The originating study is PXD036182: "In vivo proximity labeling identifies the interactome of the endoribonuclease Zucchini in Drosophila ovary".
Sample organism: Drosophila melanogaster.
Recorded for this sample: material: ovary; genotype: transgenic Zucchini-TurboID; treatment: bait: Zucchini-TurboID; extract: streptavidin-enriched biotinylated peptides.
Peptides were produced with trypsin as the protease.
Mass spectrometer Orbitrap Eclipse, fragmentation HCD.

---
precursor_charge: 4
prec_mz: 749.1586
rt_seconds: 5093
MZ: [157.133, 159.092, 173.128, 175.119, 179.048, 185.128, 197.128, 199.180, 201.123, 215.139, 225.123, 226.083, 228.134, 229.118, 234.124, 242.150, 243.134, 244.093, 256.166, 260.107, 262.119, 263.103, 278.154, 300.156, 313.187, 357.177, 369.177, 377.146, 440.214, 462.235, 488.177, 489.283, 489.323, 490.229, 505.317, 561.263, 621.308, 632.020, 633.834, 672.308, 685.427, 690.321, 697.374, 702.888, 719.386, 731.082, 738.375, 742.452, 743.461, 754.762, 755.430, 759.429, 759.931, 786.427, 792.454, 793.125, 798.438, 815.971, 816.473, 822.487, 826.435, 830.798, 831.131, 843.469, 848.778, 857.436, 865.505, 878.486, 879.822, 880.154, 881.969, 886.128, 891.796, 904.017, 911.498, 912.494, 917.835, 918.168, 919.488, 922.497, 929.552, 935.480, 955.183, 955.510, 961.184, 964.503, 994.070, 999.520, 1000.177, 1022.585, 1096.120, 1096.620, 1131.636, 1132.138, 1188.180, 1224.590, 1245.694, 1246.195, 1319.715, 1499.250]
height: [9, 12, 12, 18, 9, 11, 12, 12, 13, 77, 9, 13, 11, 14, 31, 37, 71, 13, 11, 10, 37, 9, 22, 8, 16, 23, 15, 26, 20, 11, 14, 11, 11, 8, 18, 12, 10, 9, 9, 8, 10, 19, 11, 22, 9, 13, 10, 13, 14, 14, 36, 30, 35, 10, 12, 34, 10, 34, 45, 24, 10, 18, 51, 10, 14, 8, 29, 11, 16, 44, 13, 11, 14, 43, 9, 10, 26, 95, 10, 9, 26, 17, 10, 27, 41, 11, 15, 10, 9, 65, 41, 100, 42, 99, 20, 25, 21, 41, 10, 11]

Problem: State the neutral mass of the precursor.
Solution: The m/z less the proton mass (1.00728), all multiplied by 4, is 2992.605 Da.

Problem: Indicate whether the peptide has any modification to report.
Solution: None to report.

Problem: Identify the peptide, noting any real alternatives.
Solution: IENFDLAFGEKVLLQNANLLLSYGRR
Confidence in the match: 99%
Competing matches: n/a

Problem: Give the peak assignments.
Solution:
y1	175.119
y12 2+	702.888
y13 2+	759.429
y14 2+	815.971
y15 2+	865.505
y16 2+	929.552
y17 2+	994.070
y18 2+	1022.585
y19 2+	1096.120
y19 3+	731.082
y20 2+	1131.636
y20 3+	754.762
y21 2+	1188.180
y21 3+	792.454
y22 2+	1245.694
y22 3+	830.798
y23 3+	879.822
y24 3+	917.835
b2	243.134
b3	357.177
y5-NH3	621.308
b2-H2O	225.123
b14-H2O 2+	786.427
a2	215.139
int(DLA)	300.156
int(NFD)	377.146
int(FGEK)	462.235
int(NFDL)	490.229
y13 2+ M+1	759.931
y14 2+ M+1	816.473
y22 3+ M+1	831.131
y23 3+ M+1	880.154
y19 2+ M+1	1096.620
y20 2+ M+1	1132.138
y22 2+ M+1	1246.195